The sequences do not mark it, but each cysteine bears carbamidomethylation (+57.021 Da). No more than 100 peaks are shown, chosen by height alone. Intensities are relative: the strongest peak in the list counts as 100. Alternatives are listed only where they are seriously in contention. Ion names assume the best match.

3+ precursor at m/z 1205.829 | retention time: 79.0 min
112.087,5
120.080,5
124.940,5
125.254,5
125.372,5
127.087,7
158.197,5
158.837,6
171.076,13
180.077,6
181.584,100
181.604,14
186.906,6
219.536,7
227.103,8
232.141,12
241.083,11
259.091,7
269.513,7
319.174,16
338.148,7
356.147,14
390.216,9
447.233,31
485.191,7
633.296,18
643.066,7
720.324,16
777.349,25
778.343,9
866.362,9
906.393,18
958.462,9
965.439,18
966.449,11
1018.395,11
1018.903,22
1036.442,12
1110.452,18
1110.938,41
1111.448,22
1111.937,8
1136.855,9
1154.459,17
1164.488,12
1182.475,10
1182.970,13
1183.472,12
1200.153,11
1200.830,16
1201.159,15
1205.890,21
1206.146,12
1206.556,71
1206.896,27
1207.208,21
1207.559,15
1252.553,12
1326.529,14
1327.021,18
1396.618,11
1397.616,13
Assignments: 232.14: y2 +GR | 319.17: y3 +S | 390.22: y4 +A | 447.23: y5 +G | 633.30: y7 +GE | 720.32: y8 +S | 777.35: y9 +G | 906.39: y10 +E | 1164.49: y12 +EE | 1018.40: y19^2 | 1110.45: y21^2 +PS | 1182.48: y23^2 +GS | 866.36: b8 | 965.44: b9 +V | 1252.55: b12 +TGE | 1396.62: b14 +GS | 1200.15: p-17^3 | 356.15: internal PEE | 485.19: internal PEEE | 112.09: imm. R-17 | 120.08: imm. F | 966.45: b9 iso1 | 1018.90: y19^2 iso1 | 1182.97: y23^2 iso1 | 1183.47: y23^2 iso2 | 1397.62: b14 iso1
Call: VGFSQSEMVTGEGSPSPEEEEEEEEEGSGEGASGR
Probability: 0.90
PTMs: none
Elemental formula: C144H219N39O68S
Share of listed intensity explained: 38%
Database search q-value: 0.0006
Protein: Periaxin (PRX, Q9BXM0)
Location: 1336-1370
Taxon: Homo sapiens
Precursor neutral mass: 3614.465 Da
Order taken from the database: V1-M8, T10-E12, G13-S14, P15-S16, P17-E23, G29-E30, G34-R35

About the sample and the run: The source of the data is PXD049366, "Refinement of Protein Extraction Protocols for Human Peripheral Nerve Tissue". The biological material was derived from Homo sapiens. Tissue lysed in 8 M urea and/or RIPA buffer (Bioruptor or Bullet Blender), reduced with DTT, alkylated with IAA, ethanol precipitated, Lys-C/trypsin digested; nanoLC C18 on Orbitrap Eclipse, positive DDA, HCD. Sample conditions: material: sural nerve tissue, fresh frozen; extract: 8 M urea, Bioruptor sonication. Enzymatic digestion was performed using trypsin. Instrument and fragmentation method: Orbitrap Eclipse, HCD.